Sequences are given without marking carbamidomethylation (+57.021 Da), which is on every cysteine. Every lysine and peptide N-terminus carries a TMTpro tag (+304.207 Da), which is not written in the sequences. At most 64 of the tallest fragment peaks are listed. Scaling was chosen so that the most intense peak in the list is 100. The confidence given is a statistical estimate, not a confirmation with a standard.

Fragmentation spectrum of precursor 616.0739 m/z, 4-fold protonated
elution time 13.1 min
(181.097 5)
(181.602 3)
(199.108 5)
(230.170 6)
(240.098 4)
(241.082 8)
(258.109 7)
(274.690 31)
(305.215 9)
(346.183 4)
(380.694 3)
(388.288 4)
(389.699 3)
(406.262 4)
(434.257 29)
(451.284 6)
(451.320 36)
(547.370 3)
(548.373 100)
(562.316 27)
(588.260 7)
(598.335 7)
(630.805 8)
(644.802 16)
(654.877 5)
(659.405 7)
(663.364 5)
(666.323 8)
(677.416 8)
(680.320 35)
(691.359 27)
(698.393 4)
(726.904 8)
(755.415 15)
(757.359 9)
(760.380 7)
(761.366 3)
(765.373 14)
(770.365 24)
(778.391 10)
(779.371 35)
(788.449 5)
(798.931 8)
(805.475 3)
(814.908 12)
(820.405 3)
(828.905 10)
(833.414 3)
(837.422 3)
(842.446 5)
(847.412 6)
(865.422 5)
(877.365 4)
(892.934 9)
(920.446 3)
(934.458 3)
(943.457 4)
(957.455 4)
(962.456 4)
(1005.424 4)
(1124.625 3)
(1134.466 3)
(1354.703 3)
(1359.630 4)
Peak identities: none made
Ranking: not identified
Precursor neutral mass: 2460.266 Da

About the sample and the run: The sample material stems from Mus musculus. Recorded for this sample: multiplex: pooled TMTpro-16plex channels of mixed experimental conditions. The protease used was trypsin. Instrument: Orbitrap Eclipse (fragmentation by HCD).